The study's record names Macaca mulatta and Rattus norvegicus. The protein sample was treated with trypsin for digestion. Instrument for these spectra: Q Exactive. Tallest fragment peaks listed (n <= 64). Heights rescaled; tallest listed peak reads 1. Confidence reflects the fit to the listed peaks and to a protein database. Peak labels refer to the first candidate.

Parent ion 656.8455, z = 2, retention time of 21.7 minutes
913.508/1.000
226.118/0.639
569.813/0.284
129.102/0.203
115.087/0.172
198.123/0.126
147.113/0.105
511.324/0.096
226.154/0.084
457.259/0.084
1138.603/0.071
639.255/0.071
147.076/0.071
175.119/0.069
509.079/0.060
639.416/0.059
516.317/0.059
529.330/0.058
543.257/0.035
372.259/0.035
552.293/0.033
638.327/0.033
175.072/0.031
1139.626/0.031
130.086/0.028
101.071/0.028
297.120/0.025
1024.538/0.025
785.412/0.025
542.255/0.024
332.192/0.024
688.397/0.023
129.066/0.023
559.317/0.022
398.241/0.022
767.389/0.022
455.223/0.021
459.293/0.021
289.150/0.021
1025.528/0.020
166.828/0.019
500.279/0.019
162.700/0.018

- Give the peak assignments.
  913.51,y8
226.12,int(PQ)
569.81,y10 2+
129.10,y1-H2O
198.12,int(PQ-CO)
147.11,y1
226.15,int(PK)
457.26,y8 2+
147.08,a2
372.26,y3
175.07,b2
130.09,y1-NH3
101.07,immonium Q
1024.54,y9-NH3
542.26,int(PQQTS)
688.40,y6
455.22,int(PQQT)
459.29,y4

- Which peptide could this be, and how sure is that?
  SSPQPQQTSPKK 99%

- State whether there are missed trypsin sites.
  1; cleavage was missed after K11.